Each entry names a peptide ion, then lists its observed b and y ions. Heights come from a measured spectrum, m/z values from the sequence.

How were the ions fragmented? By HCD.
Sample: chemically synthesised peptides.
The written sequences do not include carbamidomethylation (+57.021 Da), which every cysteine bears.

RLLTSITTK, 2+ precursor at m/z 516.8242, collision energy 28
147.113; 547 = y1
248.160; 748 = y2
349.208; 407 = y3
393.248; 93 = b7^2+
484.324; 61 = b4
549.324; 75 = y5
571.356; 325 = b5
650.372; 39 = y6
684.440; 708 = b6
785.488; 1000 = b7
876.540; 60 = y8
886.536; 633 = b8

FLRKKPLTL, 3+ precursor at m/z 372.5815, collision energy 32
132.102; 944 = y1
233.150; 207 = y2
261.160; 66 = b2
337.229; 281 = b5^2+
385.755; 245 = b6^2+
417.261; 216 = b3
428.292; 1000 = y7^2+
442.297; 384 = b7^2+
484.834; 270 = y8^2+
492.821; 310 = b8^2+
545.356; 244 = b4
673.451; 595 = b5
770.504; 25 = b6
855.577; 34 = y7
883.588; 32 = b7

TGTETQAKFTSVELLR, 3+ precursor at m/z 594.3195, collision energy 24
159.076; 244 = b2
175.119; 56 = y1
260.124; 126 = b3
288.203; 55 = y2
315.203; 24 = y5^2+
358.719; 26 = y6^2+
389.167; 68 = b4
401.287; 146 = y3
409.243; 25 = y7^2+
482.740; 14 = b9^2+
530.330; 372 = y4
533.264; 90 = b10^2+
546.824; 80 = y9^2+
576.780; 20 = b11^2+
618.273; 33 = b6
629.398; 202 = y5
646.372; 152 = y11^2+
689.310; 28 = b7
690.836; 22 = b13^2+
696.896; 710 = y12^2+
716.430; 419 = y6
747.378; 24 = b14^2+
761.417; 604 = y13^2+
811.941; 1000 = y14^2+
817.478; 224 = y7
840.452; 542 = y15^2+
964.546; 185 = y8
1065.521; 28 = b10
1152.553; 29 = b11

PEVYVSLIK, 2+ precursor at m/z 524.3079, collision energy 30
147.113; 275 = y1
227.103; 1000 = b2
260.197; 123 = y2
326.171; 326 = b3
373.281; 44 = y3
460.313; 151 = y4
489.234; 81 = b4
559.381; 148 = y5
588.303; 58 = b5
722.445; 455 = y6
788.419; 58 = b7
821.513; 773 = y7
901.503; 15 = b8
950.556; 428 = y8

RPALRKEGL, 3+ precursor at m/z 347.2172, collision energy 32
132.102; 981 = y1
189.123; 326 = y2
254.161; 340 = b2
297.695; 645 = b5^2+
325.198; 984 = b3
361.743; 876 = b6^2+
393.745; 64 = y7^2+
426.264; 599 = b7^2+
438.282; 599 = b4
442.272; 502 = y8^2+
446.261; 574 = y4
454.775; 1000 = b8^2+
594.383; 204 = b5
602.362; 174 = y5
715.446; 171 = y6
786.483; 373 = y7
883.536; 409 = y8

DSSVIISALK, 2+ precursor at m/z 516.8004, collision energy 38
147.113; 372 = y1
203.066; 235 = b2
260.197; 307 = y2
290.098; 98 = b3
322.721; 22 = y6^2+
331.234; 227 = y3
389.167; 85 = b4
418.266; 673 = y4
531.350; 715 = y5
644.434; 1000 = y6
743.503; 252 = y7
830.535; 227 = y8

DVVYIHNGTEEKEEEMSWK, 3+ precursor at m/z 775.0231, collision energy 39
147.113; 828 = y1
215.103; 1000 = b2
314.171; 528 = b3
333.192; 248 = y2
420.224; 216 = y3
477.234; 70 = b4
551.265; 131 = y4
680.307; 60 = y5
809.350; 122 = y6
938.392; 80 = y7
1066.487; 83 = y8

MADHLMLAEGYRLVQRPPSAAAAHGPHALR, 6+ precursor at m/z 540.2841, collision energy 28
175.119; 364 = y1
203.085; 74 = b2
248.653; 209 = y4^2+
263.149; 119 = y7^3+
284.631; 77 = b5^2+
286.828; 75 = y8^3+
288.203; 139 = y2
297.180; 259 = y5^2+
310.507; 103 = y9^3+
325.690; 995 = y6^2+
334.186; 172 = y10^3+
350.151; 57 = b6^2+
359.240; 312 = y3
394.220; 800 = y7^2+
429.738; 322 = y8^2+
451.578; 92 = y14^3+
455.171; 356 = b4
465.257; 544 = y9^2+
496.299; 166 = y4
500.775; 421 = y10^2+
534.271; 95 = b14^3+
536.294; 91 = y11^2+
546.297; 106 = y16^3+
568.255; 536 = b5
579.320; 76 = y17^3+
579.810; 83 = y12^2+
593.352; 693 = y5
617.015; 80 = y18^3+
628.336; 111 = y13^2+
628.991; 125 = b16^3+
650.373; 1000 = y6
661.341; 74 = b17^3+
676.863; 287 = y14^2+
699.295; 364 = b6
722.703; 231 = b19^3+
746.382; 400 = b20^3+
751.368; 103 = b13^2+
770.061; 218 = b21^3+
785.424; 85 = y22^3+
787.432; 128 = y7
793.740; 159 = b22^3+
809.104; 107 = y23^3+
812.379; 124 = b7
817.419; 164 = b23^3+
846.798; 87 = y24^3+
890.478; 69 = y25^3+

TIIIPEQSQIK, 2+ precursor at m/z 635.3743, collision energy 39
147.113; 155 = y1
215.139; 1000 = b2
260.197; 39 = y2
328.223; 278 = b3
388.255; 34 = y3
415.224; 141 = y7^2+
475.287; 116 = y4
603.346; 91 = y5
732.389; 56 = y6
829.441; 491 = y7
942.525; 66 = y8
1055.609; 34 = y9

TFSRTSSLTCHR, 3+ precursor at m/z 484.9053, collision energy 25
175.119; 28 = y1
249.123; 100 = b2
287.132; 144 = y4^2+
312.178; 22 = y2
343.674; 69 = y5^2+
440.730; 33 = b8^2+
472.209; 232 = y3
491.254; 29 = b9^2+
559.280; 30 = y9^2+
573.256; 293 = y4
602.796; 1000 = y10^2+
639.798; 31 = b11^2+
676.330; 288 = y11^2+
680.336; 25 = b6
686.340; 26 = y5
767.368; 164 = b7
880.452; 104 = b8

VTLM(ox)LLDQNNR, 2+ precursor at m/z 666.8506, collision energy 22
175.119; 61 = y1
201.123; 135 = b2
289.162; 93 = y2
314.207; 67 = b3
403.205; 173 = y3
436.733; 5 = y7^2+
461.243; 289 = b4
510.251; 229 = y8^2+
531.263; 242 = y4
566.793; 1000 = y9^2+
574.327; 262 = b5
617.316; 222 = y10^2+
646.290; 856 = y5
687.411; 208 = b6
759.374; 558 = y6
802.438; 79 = b7
872.458; 410 = y7
930.496; 38 = b8
1019.494; 260 = y8
1044.539; 17 = b9
1132.578; 113 = y9
1158.582; 19 = b10
1233.626; 18 = y10